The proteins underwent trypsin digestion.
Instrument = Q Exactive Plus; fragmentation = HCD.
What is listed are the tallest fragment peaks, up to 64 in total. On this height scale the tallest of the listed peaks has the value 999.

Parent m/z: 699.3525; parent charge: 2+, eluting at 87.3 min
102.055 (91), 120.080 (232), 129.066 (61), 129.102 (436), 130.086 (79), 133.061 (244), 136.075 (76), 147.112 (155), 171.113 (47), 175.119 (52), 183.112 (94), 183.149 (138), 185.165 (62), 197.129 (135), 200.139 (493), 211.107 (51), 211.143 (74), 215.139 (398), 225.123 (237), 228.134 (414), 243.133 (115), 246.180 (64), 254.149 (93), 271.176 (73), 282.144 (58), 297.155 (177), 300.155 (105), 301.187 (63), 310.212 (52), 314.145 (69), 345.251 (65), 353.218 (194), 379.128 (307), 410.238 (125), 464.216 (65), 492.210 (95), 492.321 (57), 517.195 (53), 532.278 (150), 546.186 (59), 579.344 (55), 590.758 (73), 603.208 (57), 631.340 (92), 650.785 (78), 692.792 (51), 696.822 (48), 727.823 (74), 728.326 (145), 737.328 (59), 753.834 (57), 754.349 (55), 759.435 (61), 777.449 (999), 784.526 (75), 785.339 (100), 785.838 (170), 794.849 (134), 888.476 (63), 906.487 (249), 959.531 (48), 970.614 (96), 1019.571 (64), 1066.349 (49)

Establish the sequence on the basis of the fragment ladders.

From precursor m/z 699.3525 and charge 2+, the neutral mass comes to 1396.690 Da.

y ladder as read from the C-terminus, with water plus a proton (19.018) as the base:
y1 147.112: +128.094 = K
y2 246.180: +99.068 = V
y3 345.251: +99.071 = V
y4 492.321: +147.070 = F
y5 579.344: +87.023 = S
y7 777.449: +198.105 = a gap that may be P + T (this step gives no order)
y8 906.487: +129.038 = E
y9 1019.571: +113.084 = L/I
MH+ - last y ion: 378.13 = residues not identified by this step

For the b series, read from the N-terminus and start from a proton (1.007):
b2 228.134: +227.127 = a gap that may be A + R, or L/I + N, or Q + V (this step gives no order)
b3 379.128: +150.994 = C(+47.98)
b4 492.210: +113.082 = L/I

Together the steps give {227.127}C[Trioxidation]LE{198.105}SFVVK, with each open stretch written as its mass. L stands for leucine or isoleucine, which have the same mass.

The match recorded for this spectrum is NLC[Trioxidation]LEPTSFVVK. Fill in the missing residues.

- NL: calculated 227.127, observed 227.127
- PT: calculated 198.100, observed 198.105
Total: 1396.691 Da calculated, 1396.690 Da from the precursor.

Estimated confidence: 0.90
Identified fragments: 102.055: immonium E; 120.080: immonium F; 129.102: y1-H2O+; 130.086: y1-NH3+; 147.112: y1+; 200.139: a2+; 211.107: b2-NH3+; 215.139: internal LE-CO; 225.123: internal LE-H2O; 228.134: b2+; 243.133: internal LE; 246.180: y2+; 345.251: y3+; 379.128: b3+; 464.216: a4+; 492.210: b4+; 492.321: y4+; 532.278: internal PTSFV; 579.344: y5+; 631.340: internal PTSFVV; 759.435: y7-H2O+; 777.449: y7+; 888.476: y8-H2O+; 906.487: y8+; 1019.571: y9+